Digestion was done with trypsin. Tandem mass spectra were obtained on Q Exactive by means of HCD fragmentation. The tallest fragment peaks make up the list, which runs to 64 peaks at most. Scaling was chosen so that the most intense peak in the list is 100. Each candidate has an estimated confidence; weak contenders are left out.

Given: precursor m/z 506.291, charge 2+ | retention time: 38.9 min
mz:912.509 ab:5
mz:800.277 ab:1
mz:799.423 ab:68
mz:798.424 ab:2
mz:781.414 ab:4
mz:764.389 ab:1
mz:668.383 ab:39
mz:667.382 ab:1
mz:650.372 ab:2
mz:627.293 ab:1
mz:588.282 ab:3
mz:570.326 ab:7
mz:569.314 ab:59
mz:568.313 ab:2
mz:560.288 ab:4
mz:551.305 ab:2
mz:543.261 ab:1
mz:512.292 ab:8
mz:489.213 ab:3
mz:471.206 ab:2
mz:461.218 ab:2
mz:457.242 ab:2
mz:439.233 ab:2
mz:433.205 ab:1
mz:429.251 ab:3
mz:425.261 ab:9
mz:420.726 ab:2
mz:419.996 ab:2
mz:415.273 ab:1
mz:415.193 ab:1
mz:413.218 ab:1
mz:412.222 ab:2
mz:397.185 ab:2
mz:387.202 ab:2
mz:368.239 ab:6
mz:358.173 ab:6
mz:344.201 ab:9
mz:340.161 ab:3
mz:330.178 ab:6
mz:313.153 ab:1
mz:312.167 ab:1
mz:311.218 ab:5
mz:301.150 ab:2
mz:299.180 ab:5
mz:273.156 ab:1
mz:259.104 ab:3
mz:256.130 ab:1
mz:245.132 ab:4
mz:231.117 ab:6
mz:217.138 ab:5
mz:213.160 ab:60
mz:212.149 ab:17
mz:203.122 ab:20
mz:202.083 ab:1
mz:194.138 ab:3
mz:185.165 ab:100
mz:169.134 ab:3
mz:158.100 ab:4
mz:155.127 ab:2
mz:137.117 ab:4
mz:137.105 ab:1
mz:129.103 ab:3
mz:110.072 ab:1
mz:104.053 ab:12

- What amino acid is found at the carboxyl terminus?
  Lysine (K)

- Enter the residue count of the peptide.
  It contains 11 residues.

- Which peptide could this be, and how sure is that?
  VIMVGSGGVGK(+8) (prob. 99%)

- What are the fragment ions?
  155.127 y1, 212.149 y2, 311.218 y3, 368.239 y4, 425.261 y5, 512.292 y6, 569.314 y7, 668.383 y8, 799.423 y9, 912.509 y10, 213.160 b2, 344.201 b3, 137.117 y1-H2O, 194.138 y2-H2O, 551.305 y7-H2O, 650.372 y8-H2O, 781.414 y9-H2O, 185.165 a2, 202.083 internal GSG, 203.122 internal MV-CO, 217.138 internal IM-CO, 231.117 internal MV, 245.132 internal IM, 259.104 internal GSGG, 301.150 internal VGSG, 104.053 M immonium

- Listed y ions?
  y1, y2, y3, y4, y5, y6, y7, y8, y9 and y10.

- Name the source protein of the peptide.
  Ras-related protein Ral-A (RALA, P11233), residues 17 to 27; it is shared, with other genes numbering 1.

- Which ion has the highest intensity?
  Identity of m/z 185.165: a2 - the first 2 residues (VI), charge 1+, minus CO.